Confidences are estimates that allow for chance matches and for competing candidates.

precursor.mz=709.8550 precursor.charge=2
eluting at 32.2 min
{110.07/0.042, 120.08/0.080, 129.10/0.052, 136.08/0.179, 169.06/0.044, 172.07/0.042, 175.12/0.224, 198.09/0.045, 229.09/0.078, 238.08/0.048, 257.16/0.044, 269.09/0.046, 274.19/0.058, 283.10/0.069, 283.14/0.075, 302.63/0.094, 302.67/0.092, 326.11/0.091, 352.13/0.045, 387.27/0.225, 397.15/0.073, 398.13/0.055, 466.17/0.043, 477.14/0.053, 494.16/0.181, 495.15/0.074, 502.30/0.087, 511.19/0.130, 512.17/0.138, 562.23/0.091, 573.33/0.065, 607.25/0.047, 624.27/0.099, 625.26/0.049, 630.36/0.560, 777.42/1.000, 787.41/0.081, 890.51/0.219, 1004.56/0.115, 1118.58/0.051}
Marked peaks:
y7: 777.42
y6: 630.36
y3: 387.27
y1: 175.12
y8: 890.51
b6-NH3: 512.17
b6-H2O: 511.19
y9: 1004.56
b7-H2O: 624.27
y4: 502.30
Imm-F: 120.08
internal-NN: 229.09
b5-H2O: 397.15
b4-H2O: 283.10
y5: 573.33
y2: 274.19
b5-NH3: 398.13
y10: 1118.58
b7-NH3: 625.26
y2-NH3: 257.16
b2-H2O: 169.06
internal-GN: 172.07
Peptide: EGGGNNIFGADIVR
Certainty: confident, 99%
Modifications: none; Formula: C60H95N19O21; Calculated mass: 1417.6950 Da; Error: +0.3 ppm; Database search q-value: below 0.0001; Observed mass: 1417.695 Da; Order not shown by the fragments: E1-G4

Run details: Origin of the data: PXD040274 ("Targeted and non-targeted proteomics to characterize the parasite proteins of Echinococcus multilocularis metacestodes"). Taxonomy: Echinococcus multilocularis. Experimental condition: material: metacestode vesicle tissue; method: nanoLC C18, Q Exactive, data-dependent label-free. The proteins were cleaved with trypsin. Method used for fragmentation: HCD.